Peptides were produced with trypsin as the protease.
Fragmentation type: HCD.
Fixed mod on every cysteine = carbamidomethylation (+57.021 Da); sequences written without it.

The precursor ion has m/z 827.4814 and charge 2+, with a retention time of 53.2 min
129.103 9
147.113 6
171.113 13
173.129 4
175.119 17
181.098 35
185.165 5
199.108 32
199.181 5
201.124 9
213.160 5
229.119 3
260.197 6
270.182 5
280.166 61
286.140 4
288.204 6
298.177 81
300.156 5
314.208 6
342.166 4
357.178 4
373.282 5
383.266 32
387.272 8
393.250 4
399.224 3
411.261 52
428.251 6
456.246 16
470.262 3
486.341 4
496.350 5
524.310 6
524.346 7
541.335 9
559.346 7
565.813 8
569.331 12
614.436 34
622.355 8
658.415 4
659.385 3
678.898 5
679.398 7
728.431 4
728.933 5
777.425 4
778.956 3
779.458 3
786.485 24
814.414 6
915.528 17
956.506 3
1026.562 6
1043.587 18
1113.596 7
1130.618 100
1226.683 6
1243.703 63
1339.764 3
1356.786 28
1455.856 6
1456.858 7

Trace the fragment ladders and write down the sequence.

Precursor: m/z 827.4814; charge: 2+; neutral mass: 1652.948 Da.

y series, read from the C-terminus, starting from water plus a proton (19.018):
y1 175.119: +156.101 = R
y2 288.204: +113.085 = L/I
y3 387.272: +99.068 = V
y4 486.341: +99.069 = V
y5 614.436: +128.095 = K
y7 786.485: +172.049 = a gap consistent with D + G
y8 915.528: +129.043 = E
y9 1043.587: +128.059 = Q
y10 1130.618: +87.031 = S
y11 1243.703: +113.085 = L/I
y12 1356.786: +113.083 = L/I
y13 1455.856: +99.070 = V
Subtract the last y ion from the whole peptide (MH+): 198.10 = a gap consistent with P + T

b ions in order from the N-terminus, measured from a proton (1.007):
b2 199.108: +198.101 = a gap consistent with P + T
b3 298.177: +99.069 = V
b4 411.261: +113.084 = L/I
b5 524.346: +113.085 = L/I

Sequence with mass gaps: (198.101 Da)VLLSQE(172.049 Da)KVVLR. L = Leu or Ile.

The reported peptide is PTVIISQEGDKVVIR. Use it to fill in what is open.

198.101 Da is PT, whose residues add up to 198.100.
172.049 Da is GD, whose residues add up to 172.048.
Its calculated mass is 1652.946 Da, and the precursor gives 1652.948.

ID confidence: 99%
Peak annotations: y1 = 175.12; y2 = 288.20; y3 = 387.27; y4 = 486.34; y5 = 614.44; y7 = 786.49; y8 = 915.53; y9 = 1043.59; y10 = 1130.62; y10(2+) = 565.81; y11 = 1243.70; y11(2+) = 622.36; y12 = 1356.79; y12(2+) = 678.90; y13 = 1455.86; y13(2+) = 728.43; y14(2+) = 778.96; b2 = 199.11; b3 = 298.18; b4 = 411.26; b5 = 524.35; y9-NH3 = 1026.56; y10-NH3 = 1113.60; y11-NH3 = 1226.68; y12-NH3 = 1339.76; b2-H2O = 181.10; b3-H2O = 280.17; b4-H2O = 393.25; a2 = 171.11; a3 = 270.18; a4 = 383.27; a5 = 496.35; internal-TV-CO = 173.13; internal-VI-CO = 185.17; internal-TV = 201.12; internal-VI = 213.16; internal-TVI = 314.21; y12(2+) isotope = 679.40; y13(2+) isotope = 728.93; y14(2+) isotope = 779.46; y13 isotope = 1456.86